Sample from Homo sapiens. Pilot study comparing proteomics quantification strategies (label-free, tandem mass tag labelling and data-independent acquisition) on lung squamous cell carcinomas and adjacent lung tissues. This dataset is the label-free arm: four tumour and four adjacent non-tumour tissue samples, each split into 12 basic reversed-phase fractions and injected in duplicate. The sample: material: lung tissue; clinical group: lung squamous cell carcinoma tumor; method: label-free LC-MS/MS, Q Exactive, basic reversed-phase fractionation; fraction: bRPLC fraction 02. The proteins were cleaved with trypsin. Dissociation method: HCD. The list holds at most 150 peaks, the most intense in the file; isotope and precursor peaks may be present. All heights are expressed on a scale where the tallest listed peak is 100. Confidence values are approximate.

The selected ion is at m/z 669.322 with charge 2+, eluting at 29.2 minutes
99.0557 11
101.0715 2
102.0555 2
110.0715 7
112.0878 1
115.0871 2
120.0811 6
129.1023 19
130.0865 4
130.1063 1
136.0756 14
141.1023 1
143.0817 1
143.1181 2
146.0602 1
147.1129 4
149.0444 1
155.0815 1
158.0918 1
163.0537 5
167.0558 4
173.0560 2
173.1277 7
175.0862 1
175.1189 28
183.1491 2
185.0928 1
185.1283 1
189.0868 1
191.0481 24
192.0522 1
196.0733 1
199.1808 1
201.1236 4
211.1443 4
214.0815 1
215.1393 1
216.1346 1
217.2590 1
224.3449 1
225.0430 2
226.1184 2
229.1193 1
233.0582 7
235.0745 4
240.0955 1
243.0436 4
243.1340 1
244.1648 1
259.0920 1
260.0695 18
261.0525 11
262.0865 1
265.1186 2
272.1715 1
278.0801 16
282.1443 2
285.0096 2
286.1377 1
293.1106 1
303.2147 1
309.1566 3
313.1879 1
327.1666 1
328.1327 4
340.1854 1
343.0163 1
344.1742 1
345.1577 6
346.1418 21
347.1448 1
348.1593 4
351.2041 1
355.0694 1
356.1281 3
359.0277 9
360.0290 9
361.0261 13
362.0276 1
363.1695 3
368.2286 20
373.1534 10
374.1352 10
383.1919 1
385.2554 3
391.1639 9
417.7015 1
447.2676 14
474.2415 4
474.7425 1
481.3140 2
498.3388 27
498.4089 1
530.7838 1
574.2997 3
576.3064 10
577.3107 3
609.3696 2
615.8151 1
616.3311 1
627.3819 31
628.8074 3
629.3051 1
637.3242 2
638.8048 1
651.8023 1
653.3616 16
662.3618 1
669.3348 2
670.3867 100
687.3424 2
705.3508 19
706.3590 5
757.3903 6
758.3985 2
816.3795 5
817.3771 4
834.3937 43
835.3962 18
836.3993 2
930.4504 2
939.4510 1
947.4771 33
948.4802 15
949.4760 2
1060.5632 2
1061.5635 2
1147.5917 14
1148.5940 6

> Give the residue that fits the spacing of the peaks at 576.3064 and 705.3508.
Gap 129.0444: glutamate (E), residue mass 129.0426.

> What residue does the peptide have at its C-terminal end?
It is arginine (R).

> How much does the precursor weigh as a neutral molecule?
Neutral mass: 1336.629 Da; formula: (m/z − 1.00728) × 2.

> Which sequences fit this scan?
[Carbamyl]-M[Oxidation]SLIEEEGSKR (0.99)

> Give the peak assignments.
  102.0555 E immonium
  112.0878 R-NH3 immonium
  158.0918 y1-NH3+
  163.0537 a1+
  173.1277 internal-SL-CO
  175.1189 y1+
  191.0481 b1+
  192.0522 b1+ M+1
  201.1236 internal-SL
  214.0815 b2-CH4SO+
  215.1393 internal-IE-CO
  216.1346 internal-SK
  243.1340 internal-IE
  259.0920 internal-EE
  260.0695 b2-H2O+
  278.0801 b2+
  303.2147 y2+
  327.1666 b3-CH4SO+
  344.1742 y6-H2O++
  363.1695 a3+
  373.1534 b3-H2O+
  391.1639 b3+
  417.7015 y7++
  447.2676 y4+
  474.2415 y8++
  474.7425 y8++ M+1
  530.7838 y9++
  574.2997 y10++
  576.3064 y5+
  577.3107 y5+ M+1
  637.3242 precursor-CH4SO++
  687.3424 y6-H2O+
  705.3508 y6+
  706.3590 y6+ M+1
  816.3795 y7-H2O+
  817.3771 y7-H2O+ M+1
  834.3937 y7+
  835.3962 y7+ M+1
  836.3993 y7+ M+2
  930.4504 y8-NH3+
  947.4771 y8+
  948.4802 y8+ M+1
  949.4760 y8+ M+2
  1060.5632 y9+
  1061.5635 y9+ M+1
  1147.5917 y10+
  1148.5940 y10+ M+1

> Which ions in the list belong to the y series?
y1, y2, y4, y5, y6, y7, y8, y9 and y10.

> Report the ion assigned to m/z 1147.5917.
m/z 1147.5917 is assigned as y10+, that is, the last 10 residues (SLIEEEGSKR), charge 1+.

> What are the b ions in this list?
b1, b2 and b3.

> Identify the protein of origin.
Glycogen phosphorylase, liver form (PYGL, P06737), residues 429 to 439.